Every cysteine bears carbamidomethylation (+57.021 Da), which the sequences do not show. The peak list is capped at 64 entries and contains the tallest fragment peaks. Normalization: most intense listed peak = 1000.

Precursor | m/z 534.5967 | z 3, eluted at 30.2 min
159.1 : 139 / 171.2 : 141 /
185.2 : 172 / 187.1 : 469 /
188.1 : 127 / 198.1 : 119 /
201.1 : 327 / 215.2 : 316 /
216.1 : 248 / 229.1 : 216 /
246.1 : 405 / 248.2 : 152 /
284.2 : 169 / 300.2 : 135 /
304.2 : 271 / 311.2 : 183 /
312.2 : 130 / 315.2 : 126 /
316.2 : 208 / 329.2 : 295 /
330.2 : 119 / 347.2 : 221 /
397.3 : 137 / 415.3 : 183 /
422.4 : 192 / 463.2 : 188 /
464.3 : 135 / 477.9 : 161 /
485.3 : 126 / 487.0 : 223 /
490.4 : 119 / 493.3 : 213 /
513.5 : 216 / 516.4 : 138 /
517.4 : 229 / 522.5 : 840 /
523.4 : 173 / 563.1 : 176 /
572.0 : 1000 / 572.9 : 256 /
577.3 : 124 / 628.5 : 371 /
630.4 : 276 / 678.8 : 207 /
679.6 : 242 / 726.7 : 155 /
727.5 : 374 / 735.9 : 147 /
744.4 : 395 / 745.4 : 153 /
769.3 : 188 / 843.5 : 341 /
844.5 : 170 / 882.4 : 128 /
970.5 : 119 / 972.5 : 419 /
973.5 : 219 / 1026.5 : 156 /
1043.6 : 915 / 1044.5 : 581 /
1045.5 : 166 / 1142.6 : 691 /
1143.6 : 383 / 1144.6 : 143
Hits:
* MNTIVAEVNHNMTK (0.99)
Modifications: none
Chemical formula: C66H112N20O22S2
Intensity explained: 55%
Bond coverage: 9 of 13
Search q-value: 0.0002
Precursor neutral mass: 1600.768 Da
Residues the ladder does not order: A6-E7, N9-H10, N11-M12, T13-K14
Peak identities:
y2	248.2
y4	493.3
y6	744.4
y7	843.5
y7^2+	422.4
y9	1043.6
y9^2+	522.5
y10	1142.6
y10^2+	572.0
y11^2+	628.5
y12^2+	678.8
y13^2+	735.9
b2	246.1
b3	347.2
y9-NH3	1026.5
y9-H2O^2+	513.5
b3-H2O	329.2
b9-H2O^2+ or y8-H2O^2+	477.9
y8^2+ or b9^2+	487.0
y5 or b6	630.4
y8 or b9	972.5
y6 isotope	745.4
y7 isotope	844.5
y9 isotope	1044.5
y10 isotope	1143.6

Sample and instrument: Experimental condition: organism: enrichment culture (Acetobacterium wieringae and Comamonas sp.); material: cells; medium: H2/bicarbonate minimal medium; treatment: isoprene; time: 10 days. The peptides come from proteins digested with trypsin. Measured on Orbitrap Fusion Lumos (HCD). Fragment tolerance: 0.5 m/z.